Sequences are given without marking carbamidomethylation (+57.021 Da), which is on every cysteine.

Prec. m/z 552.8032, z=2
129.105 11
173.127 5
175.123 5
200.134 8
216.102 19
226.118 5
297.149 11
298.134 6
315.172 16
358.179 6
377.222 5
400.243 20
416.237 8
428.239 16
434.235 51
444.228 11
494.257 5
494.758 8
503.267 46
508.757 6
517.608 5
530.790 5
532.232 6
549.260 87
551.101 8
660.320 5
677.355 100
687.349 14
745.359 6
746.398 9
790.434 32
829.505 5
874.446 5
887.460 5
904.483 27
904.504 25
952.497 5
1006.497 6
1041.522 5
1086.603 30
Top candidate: VTNIKDGTTR
Probability correct: 99%
Modifications: none
Calculated monoisotopic mass: 1103.5935 Da
Error: -1.5 ppm
Share of listed intensity explained: 60%
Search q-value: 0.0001
Protein match: Argininosuccinate synthase (Ass1, P16460)
Organism: Mus musculus
Order not shown by the fragments: G7-R10
Identified fragments: y6 = 677.355 | y5 = 549.260 | y4 = 434.235 | y9²⁺ = 503.267 | y7 = 790.434 | y8 = 904.483 | y8-NH3²⁺ = 444.228 | y9-NH3²⁺ = 494.758 | b3-NH3 = 298.134 | y5-NH3 = 532.232 | a2 = 173.127 | y9-H2O²⁺ = 494.257 | y6-NH3 = 660.320 | y8-NH3 = 887.460

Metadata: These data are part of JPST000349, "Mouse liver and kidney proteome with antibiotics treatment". Sample species: Mus musculus. The study asks how dysbiosis (altered gut flora, for example after antibiotic treatment) changes protein levels in mouse liver and kidney, focusing on drug-metabolizing enzymes and transporters relevant to pharmacokinetics. Protein digestion was performed with trypsin. Measured on TripleTOF 5600.